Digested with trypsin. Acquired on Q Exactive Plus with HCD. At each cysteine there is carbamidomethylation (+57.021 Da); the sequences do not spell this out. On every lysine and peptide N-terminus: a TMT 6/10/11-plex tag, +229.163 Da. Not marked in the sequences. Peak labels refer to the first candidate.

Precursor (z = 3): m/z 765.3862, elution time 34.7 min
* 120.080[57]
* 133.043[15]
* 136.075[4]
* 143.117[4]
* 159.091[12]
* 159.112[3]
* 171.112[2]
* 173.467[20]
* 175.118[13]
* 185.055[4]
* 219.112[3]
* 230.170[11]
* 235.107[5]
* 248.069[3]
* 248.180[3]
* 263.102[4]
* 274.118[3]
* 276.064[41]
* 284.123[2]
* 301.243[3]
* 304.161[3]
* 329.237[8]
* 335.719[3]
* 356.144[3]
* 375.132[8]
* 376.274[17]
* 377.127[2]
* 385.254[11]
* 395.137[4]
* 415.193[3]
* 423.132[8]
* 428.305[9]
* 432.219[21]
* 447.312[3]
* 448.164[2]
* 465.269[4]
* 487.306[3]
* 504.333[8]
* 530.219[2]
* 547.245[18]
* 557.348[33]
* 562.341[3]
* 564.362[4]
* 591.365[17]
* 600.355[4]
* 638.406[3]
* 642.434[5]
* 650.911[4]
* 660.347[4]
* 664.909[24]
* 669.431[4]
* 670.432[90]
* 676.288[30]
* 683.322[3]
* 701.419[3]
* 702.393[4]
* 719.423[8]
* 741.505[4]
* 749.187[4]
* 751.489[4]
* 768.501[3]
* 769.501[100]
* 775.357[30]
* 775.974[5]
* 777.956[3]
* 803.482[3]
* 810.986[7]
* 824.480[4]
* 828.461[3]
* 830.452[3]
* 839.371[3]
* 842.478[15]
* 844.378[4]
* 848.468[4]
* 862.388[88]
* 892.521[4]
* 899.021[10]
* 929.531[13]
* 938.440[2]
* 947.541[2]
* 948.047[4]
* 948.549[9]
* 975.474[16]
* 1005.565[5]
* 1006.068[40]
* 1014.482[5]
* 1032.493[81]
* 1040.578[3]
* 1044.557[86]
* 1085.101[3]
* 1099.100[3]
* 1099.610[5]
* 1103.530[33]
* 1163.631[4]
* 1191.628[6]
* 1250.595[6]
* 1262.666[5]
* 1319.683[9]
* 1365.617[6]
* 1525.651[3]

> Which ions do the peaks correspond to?
| m/z | ion |
|---|---|
| 175.12 | y1 +R |
| 304.16 | y2 +E |
| 432.22 | y3 +Q |
| 547.25 | y4 +D |
| 676.29 | y5 +E |
| 775.36 | y6 +V |
| 862.39 | y7 +S |
| 975.47 | y8 +L |
| 1032.49 | y9 +G |
| 1103.53 | y10 +A |
| 1250.60 | y11 +F |
| 1365.62 | y12 +D |
| 683.32 | y12^2 |
| 1525.65 | y13 +C |
| 329.24 | b1 +V |
| 428.31 | b2 +V |
| 557.35 | b3 +E |
| 670.43 | b4 +L |
| 769.50 | b5 +V |
| 929.53 | b6 +C |
| 1044.56 | b7 +D |
| 1191.63 | b8 +F |
| 1262.67 | b9 +A |
| 1319.68 | b10 +G |
| 415.19 | y3-NH3 |
| 530.22 | y4-NH3 |
| 844.38 | y7-H2O |
| 1014.48 | y9-H2O |
| 751.49 | b5-H2O |
| 301.24 | a1 |
| 642.43 | a4 |
| 741.51 | a5 |
| 1163.63 | a8 |
| 143.12 | internal GL-CO |
| 171.11 | internal GL |
| 219.11 | internal FA |
| 235.11 | internal DF-CO |
| 248.07 | internal CD-CO |
| 263.10 | internal DF |
| 276.06 | internal CD |
| 375.13 | internal VCD |
| 423.13 | internal CDF |
| 120.08 | immonium F |
| 133.04 | immonium C(cam) |
| 230.17 | tag ion |

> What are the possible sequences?
VVELVCDFAGLSVEDQER
Reliability: secure

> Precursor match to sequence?
The theoretical value, m/z 765.3894, yields a relative error of -4.2 ppm.

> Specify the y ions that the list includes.
y1, y2, y3, y4, y5, y6, y7, y8, y9, y10, y11, y12 and y13.